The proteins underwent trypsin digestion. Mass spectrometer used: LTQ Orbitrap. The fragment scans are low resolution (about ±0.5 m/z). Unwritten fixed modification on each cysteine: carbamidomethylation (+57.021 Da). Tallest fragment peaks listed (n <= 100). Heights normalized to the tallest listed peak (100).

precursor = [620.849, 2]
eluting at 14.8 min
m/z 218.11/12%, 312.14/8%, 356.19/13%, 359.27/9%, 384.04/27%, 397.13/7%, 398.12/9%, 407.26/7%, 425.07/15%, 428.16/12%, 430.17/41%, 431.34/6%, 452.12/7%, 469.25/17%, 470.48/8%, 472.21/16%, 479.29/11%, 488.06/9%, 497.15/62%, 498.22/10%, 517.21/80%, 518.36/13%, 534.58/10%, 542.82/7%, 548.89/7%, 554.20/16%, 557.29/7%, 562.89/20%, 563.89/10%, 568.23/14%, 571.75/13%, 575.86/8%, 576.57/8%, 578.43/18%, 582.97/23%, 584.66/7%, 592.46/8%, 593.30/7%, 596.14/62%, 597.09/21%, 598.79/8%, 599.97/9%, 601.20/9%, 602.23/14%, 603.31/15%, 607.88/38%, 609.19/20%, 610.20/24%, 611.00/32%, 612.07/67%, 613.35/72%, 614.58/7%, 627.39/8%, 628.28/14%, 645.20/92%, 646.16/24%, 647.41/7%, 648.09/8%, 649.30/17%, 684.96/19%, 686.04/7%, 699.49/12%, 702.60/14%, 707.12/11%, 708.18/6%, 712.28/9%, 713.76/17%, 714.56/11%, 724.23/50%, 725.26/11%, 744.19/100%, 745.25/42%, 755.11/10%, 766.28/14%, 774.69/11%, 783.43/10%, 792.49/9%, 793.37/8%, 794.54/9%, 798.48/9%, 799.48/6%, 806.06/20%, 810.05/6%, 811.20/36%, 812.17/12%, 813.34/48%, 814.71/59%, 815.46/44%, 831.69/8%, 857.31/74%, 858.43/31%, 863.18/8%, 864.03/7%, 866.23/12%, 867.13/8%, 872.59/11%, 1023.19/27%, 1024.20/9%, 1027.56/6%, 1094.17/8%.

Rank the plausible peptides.
VGGGLLVQSPDAK
Probability: 99%

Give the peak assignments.
ion	m/z
y7	744.19
y6	645.20
y5	517.21
y8	857.31
b7	596.14
b6	497.15
b8	724.23
y7 M+1	745.25
y4	430.17
b9	811.20
y8 M+1	858.43
b5	384.04
y6 M+1	646.16
b7 M+1	597.09
y5 M+1	518.36
b9 M+1	812.17
y2	218.11
b8 M+1	725.26
b6 M+1	498.22
y11^2	542.82
y4 M+1	431.34